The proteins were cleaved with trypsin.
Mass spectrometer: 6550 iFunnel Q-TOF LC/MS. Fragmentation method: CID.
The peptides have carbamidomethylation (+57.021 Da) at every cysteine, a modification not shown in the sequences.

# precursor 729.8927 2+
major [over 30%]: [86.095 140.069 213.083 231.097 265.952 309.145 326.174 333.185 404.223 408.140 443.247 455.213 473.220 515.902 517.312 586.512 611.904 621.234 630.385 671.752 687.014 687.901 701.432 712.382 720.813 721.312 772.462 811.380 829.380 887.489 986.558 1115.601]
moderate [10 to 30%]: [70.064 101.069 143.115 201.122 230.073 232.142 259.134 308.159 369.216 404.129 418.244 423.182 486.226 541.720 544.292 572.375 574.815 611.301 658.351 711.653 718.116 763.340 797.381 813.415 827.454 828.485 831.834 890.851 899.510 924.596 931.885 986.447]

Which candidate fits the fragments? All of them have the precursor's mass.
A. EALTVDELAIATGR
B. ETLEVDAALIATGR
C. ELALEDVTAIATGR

B fits best.

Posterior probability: 99%
What each peak is:
86.095 → imm. L/I
213.083 → b2-H2O
231.097 → b2
232.142 → y2
326.174 → b3-H2O
333.185 → y3
404.223 → y4
443.247 → internal TLEV
455.213 → b4-H2O
473.220 → b4
517.312 → y5
630.385 → y6
701.432 → y7
772.462 → y8
811.380 → b8-H2O
829.380 → b8
887.489 → y9
986.558 → y10
1115.601 → y11